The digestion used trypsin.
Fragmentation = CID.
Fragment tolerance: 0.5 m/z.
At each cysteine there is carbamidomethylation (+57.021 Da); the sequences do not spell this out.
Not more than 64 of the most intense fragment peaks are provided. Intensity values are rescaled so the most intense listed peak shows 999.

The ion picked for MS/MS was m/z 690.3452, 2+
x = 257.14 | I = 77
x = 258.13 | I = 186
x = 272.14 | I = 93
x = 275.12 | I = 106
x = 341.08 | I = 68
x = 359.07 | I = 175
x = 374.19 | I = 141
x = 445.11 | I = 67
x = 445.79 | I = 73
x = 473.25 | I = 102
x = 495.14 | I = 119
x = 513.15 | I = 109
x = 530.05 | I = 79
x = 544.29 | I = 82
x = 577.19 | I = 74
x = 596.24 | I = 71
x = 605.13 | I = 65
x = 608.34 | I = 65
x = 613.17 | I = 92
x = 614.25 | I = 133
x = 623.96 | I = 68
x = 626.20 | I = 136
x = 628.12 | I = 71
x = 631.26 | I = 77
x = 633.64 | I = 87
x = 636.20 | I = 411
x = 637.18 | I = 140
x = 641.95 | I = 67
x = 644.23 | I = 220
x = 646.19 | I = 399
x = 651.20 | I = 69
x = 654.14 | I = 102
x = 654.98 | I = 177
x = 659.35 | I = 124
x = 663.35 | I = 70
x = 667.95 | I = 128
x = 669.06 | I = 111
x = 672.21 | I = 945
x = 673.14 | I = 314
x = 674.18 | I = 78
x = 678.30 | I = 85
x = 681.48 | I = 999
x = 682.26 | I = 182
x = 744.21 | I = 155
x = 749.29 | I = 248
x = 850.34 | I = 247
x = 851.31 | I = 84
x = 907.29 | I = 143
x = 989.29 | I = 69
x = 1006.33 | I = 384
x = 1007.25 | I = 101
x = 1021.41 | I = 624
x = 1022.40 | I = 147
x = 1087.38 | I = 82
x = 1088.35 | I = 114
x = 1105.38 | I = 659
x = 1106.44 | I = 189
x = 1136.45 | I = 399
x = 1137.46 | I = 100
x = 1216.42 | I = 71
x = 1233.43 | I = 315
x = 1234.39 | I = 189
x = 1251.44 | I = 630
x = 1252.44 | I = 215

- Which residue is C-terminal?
  K, lysine.

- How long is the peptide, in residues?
  The peptide has 12 residues.

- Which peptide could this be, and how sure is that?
  KDDGNTIM[+31.9898]VVQK 90%

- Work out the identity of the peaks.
  y2-18 (257.14) | y2 (275.12) | b3-18 (341.08) | b3 (359.07) | y3 (374.19) | y4 (473.25) | b5-17 (513.15) | b5 (530.05) | b6-18 (613.17) | y11^2+ (626.20) | b6 (631.26) | y5 (636.20) | y5 13C (637.18) | parent-18^2+ (681.48) | b7 (744.21) | y6 (749.29) | y7 (850.34) | y7 13C (851.31) | b8 (907.29) | b9-17 (989.29) | b9 (1006.33) | b9 13C (1007.25) | y9 (1021.41) | y9 13C (1022.40) | b10-18 (1087.38) | b10-17 (1088.35) | b10 (1105.38) | b10 13C (1106.44) | y10 (1136.45) | y10 13C (1137.46) | b11-17 (1216.42) | b11 (1233.43) | b11 13C (1234.39) | y11 (1251.44) | y11 13C (1252.44)

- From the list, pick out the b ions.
  b3, b5, b6, b7, b8, b9, b10 and b11.

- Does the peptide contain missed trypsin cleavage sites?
  1, after K1.

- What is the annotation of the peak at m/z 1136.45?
  For m/z 1136.45, the assignment is y10: the last 10 residues (DGNTIMVVQK), charge 1+.

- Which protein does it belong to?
  Outer membrane lipoprotein SlyB (slyB, P0A906), residues 118 to 129.